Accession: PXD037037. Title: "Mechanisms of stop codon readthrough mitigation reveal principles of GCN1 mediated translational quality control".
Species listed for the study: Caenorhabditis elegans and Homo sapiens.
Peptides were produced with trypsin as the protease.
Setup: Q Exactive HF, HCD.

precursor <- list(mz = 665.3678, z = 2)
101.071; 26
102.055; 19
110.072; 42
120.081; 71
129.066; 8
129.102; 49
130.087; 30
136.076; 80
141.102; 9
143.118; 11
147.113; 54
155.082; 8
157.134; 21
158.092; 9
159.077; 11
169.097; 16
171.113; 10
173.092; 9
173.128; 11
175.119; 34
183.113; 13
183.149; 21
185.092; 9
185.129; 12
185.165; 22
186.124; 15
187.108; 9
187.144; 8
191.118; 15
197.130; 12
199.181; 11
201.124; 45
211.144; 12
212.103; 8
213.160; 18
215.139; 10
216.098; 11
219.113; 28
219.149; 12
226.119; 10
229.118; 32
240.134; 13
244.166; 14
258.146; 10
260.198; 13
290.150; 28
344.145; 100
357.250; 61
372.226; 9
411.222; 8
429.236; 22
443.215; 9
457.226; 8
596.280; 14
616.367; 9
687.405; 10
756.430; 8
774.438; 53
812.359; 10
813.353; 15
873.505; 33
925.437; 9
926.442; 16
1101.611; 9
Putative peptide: LN(+0.98)DIVSATGTPIK (prob. 0.98)
Modifications: deamidation on N2
Chemical formula: C58H100N14O21
Share of listed intensity explained: 42%
Bond coverage: 9 of 12
Source protein: Isoleucine--tRNA ligase, cytoplasmic (iars-1, Q21926)
Position in protein: 1022-1034
Neutral mass: 1328.721 Da
Peak identities: 147.11 y1 +K; 260.20 y2 +I; 357.25 y3 +P; 616.37 y6 +TGT; 687.41 y7 +A; 774.44 y8 +S; 873.51 y9 +V; 1101.61 y11 +DI; 229.12 b2 +LN(+0.98); 344.15 b3 +D; 457.23 b4 +I; 129.10 y1-H2O; 130.09 y1-NH3; 756.43 y8-H2O; 201.12 a2; 429.24 a4; 240.13 int(VSA-H2O); 258.15 int(VSA); 443.22 int(N(+0.98)DIV)